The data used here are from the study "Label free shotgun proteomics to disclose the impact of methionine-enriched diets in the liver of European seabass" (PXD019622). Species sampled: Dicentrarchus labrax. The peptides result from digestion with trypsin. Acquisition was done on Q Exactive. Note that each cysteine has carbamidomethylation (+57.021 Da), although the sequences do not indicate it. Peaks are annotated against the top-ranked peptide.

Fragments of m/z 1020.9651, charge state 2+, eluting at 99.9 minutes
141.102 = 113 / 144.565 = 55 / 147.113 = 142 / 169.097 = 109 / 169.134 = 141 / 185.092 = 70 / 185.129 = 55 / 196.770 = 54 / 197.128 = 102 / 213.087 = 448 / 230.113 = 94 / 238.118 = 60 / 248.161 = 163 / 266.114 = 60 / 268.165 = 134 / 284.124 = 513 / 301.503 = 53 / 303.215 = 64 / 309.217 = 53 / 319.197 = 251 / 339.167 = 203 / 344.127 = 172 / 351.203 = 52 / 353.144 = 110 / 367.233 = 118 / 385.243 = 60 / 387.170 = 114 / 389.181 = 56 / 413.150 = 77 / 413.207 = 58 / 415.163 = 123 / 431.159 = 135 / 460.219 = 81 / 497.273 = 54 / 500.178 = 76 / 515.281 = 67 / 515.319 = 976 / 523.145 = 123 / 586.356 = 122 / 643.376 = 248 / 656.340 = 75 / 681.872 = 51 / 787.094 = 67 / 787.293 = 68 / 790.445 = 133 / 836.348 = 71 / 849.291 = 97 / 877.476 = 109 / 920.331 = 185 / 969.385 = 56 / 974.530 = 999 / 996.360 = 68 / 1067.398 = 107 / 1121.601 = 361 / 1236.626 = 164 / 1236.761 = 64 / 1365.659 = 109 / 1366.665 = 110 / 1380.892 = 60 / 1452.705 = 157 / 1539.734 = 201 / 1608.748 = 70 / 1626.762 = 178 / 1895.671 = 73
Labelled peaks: 141.10 (a2), 147.11 (y1), 169.10 (b2), 169.13 (int. PV-CO), 185.09 (int. PS), 197.13 (int. PV), 213.09 (int. PD), 248.16 (y2), 266.11 (b3-H2O), 268.17 (int. APV), 284.12 (b3), 319.20 (y3), 344.13 (int. PDM), 387.17 (a4), 389.18 (int. PSFG), 415.16 (b4), 431.16 (int. PDMS), 460.22 (int. PSFGA), 515.32 (y5), 586.36 (y6), 643.38 (y7), 787.29 (b8-H2O), 790.45 (y8), 877.48 (y9), 920.33 (b9), 974.53 (y10), 1067.40 (b10), 1121.60 (y11), 1236.63 (y12), 1365.66 (y13), 1366.67 (y13 isotope), 1452.71 (y14), 1539.73 (y15), 1608.75 (y16-H2O), 1626.76 (y16)
Peptide: APDMSSSEDFPSFGAPVATK
Confidence: confident
Modified residues: none
Elemental formula: C89H133N21O32S
Explained intensity: 77%
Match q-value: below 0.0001
From protein: Vigilin (hdlbpa, A0A8C4IMB9)
Organism: Dicentrarchus labrax
Neutral mass: 2039.916 Da